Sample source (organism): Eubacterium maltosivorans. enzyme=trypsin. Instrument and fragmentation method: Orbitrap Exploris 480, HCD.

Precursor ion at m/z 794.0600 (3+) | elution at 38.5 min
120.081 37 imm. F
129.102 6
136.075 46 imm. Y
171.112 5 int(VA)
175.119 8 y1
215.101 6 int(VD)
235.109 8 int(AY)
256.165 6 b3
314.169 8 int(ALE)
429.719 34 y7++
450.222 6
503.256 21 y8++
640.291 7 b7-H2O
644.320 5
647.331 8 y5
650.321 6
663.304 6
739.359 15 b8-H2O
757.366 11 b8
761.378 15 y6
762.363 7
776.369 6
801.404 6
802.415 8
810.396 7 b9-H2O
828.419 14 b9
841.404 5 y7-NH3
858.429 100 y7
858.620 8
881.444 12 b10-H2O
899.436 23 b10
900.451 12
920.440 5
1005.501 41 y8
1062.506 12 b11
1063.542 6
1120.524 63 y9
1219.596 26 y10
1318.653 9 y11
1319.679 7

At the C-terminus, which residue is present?
Arginine, i.e. R.

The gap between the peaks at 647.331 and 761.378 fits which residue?
The gap comes to 114.047. The residue that fits is asparagine (N), residue mass 114.043.

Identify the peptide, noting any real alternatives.
AALEDGTVAAYVVDFPNEETLR
ID confidence: 0.99
Not ruled out: none